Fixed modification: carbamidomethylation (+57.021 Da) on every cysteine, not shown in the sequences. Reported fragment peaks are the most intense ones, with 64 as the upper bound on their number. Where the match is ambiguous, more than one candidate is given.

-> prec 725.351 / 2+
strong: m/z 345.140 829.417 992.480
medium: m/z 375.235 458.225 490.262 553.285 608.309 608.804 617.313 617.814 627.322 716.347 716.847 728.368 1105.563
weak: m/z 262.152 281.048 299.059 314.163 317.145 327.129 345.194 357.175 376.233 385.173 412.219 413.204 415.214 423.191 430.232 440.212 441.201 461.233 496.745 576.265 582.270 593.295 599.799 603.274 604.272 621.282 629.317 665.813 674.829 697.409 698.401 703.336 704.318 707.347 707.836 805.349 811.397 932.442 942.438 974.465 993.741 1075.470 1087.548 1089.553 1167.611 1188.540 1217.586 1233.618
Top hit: TDQLYTTHDISR (confidence 0.99)
Share of listed intensity explained: 87% | Backbone bonds with an ion: 10 of 11 | Species: Myxococcus xanthus | Observed mass: 1448.687 Da | Termini: one end was not made by the enzyme | Residues whose order the peaks leave open: S11-R12
Marked peaks: y2 = 262.152, y3 = 375.235, y4 = 490.262, y5 = 627.322, y6 = 728.368, y7 = 829.417, y7²⁺ = 415.214, y8 = 992.480, y8²⁺ = 496.745, y9 = 1105.563, y9²⁺ = 553.285, y10 = 1233.618, y10²⁺ = 617.313, y11²⁺ = 674.829, b3 = 345.140, b4 = 458.225, b5 = 621.282, b9 = 1075.470, y8-H2O = 974.465, y9-H2O = 1087.548, y10-H2O²⁺ = 608.309, y10-NH3²⁺ = 608.804, b3-H2O = 327.129, b4-H2O = 440.212, b4-NH3 = 441.201, b5-H2O = 603.274, b6-H2O = 704.318, b8-H2O = 942.438, a3 = 317.145, a4 = 430.232, a5 = 593.295, prec-H2O²⁺ = 716.347, int(DQL) = 357.175, y10²⁺ M+1 = 617.814, prec-H2O²⁺ M+1 = 716.847

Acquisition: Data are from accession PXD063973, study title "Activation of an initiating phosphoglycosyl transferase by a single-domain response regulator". Species of origin: Myxococcus xanthus DK 1622. Sample conditions: strain: DK1622 background; material: cells. Protease: trypsin. Instrument: Orbitrap Exploris 480, HCD.